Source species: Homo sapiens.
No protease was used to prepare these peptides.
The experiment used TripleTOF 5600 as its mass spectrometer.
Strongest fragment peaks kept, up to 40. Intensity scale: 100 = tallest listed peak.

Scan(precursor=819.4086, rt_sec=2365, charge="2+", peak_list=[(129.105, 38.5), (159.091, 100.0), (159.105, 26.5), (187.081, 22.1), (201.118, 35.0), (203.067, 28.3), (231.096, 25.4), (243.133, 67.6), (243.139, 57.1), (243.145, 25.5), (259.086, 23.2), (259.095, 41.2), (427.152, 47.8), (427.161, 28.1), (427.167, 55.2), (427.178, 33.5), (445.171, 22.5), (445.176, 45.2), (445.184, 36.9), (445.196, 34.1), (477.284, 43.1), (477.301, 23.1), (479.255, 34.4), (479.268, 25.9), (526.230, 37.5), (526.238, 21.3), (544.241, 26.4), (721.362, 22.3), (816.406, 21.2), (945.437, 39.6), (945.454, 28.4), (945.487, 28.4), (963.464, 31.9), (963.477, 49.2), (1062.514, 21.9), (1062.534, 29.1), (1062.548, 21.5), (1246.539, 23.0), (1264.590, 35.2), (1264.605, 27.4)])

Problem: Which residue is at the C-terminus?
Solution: Residue: leucine or isoleucine (L/I).

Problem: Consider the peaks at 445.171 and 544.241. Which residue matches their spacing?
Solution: The step is 99.070; valine (V) has residue mass 99.068 and matches it.

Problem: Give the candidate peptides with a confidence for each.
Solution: EEWVQKYVSDLEL 99%

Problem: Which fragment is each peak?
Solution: imm. W at 159.091; a2 at 231.096; y2-H2O at 243.133; b2 at 259.095; b3-H2O at 427.161; b3 at 445.171; internal SDLE at 445.196; b4-H2O at 526.230; b4 at 544.241; b7-H2O at 945.454; b7 at 963.464; b8 at 1062.534; b10 at 1264.590